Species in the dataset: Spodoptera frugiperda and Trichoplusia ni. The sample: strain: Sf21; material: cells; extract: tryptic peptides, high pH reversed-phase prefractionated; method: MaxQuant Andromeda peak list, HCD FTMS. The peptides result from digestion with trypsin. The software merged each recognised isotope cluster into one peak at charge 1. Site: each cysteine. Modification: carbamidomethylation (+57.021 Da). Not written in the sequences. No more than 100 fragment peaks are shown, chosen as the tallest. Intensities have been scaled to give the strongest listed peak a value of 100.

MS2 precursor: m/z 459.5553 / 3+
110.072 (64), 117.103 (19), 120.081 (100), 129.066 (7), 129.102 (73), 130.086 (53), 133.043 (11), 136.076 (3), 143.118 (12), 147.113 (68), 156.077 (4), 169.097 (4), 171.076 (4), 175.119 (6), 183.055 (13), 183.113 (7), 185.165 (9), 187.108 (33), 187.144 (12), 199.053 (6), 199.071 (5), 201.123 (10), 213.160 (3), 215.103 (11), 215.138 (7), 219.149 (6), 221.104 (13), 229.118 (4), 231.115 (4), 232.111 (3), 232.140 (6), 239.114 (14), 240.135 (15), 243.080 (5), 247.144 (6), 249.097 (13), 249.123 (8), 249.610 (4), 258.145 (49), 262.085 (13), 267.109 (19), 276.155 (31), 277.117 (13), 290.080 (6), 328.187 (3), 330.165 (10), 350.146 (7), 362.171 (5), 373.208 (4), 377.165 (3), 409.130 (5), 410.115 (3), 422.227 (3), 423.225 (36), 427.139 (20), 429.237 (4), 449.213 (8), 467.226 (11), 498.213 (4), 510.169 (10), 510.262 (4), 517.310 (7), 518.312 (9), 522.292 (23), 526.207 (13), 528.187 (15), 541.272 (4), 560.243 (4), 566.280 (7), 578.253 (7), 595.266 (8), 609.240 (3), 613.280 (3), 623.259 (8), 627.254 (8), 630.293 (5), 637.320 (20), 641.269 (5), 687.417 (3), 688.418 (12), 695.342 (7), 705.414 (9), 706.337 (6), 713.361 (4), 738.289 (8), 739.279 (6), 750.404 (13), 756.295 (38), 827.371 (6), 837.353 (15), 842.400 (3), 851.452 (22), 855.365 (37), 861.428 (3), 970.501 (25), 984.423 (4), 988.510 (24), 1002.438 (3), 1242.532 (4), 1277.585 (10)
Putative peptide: VCEHTIDVFEK (confidence 0.99)
Formula: C60H93N15O20S | Monoisotopic mass: 1375.6442 Da | Precursor error: -0.1 ppm | Precursor neutral mass: 1375.644 Da
Peaks accounted for: 110.07 -> immonium H, 120.08 -> immonium F, 129.10 -> y1-H2O, 130.09 -> y1-NH3, 133.04 -> immonium C(cam), 147.11 -> y1, 187.11 -> internal-DV-CO, 187.14 -> internal-TI-CO, 201.12 -> internal-ID-CO, 215.10 -> internal-DV, 215.14 -> internal-TI, 219.15 -> internal-VF-CO, 221.10 -> internal-HT-H2O, 229.12 -> internal-ID, 232.11 -> a2, 239.11 -> internal-HT, 247.14 -> internal-VF, 249.10 -> internal-EH-H2O, 249.12 -> internal-FE-CO, 258.15 -> y2-H2O, 262.09 -> internal-CE-CO, 267.11 -> internal-EH, 276.16 -> y2, 277.12 -> internal-FE, 290.08 -> internal-CE, 328.19 -> internal-IDV, 330.17 -> internal-TID, 362.17 -> internal-DVF, 409.13 -> internal-CEH-H2O, 423.23 -> y3, 427.14 -> internal-CEH, 429.24 -> internal-TIDV, 467.23 -> internal-HTID, 498.21 -> a4, 522.29 -> y4, 526.21 -> b4, 528.19 -> internal-CEHT, 609.24 -> b5-H2O, 627.25 -> b5, 630.29 -> y10-H2O++, 637.32 -> y5, 750.40 -> y6, 827.37 -> a7, 837.35 -> b7-H2O, 851.45 -> y7, 855.37 -> b7, 970.50 -> y8-H2O, 988.51 -> y8, 1277.59 -> y10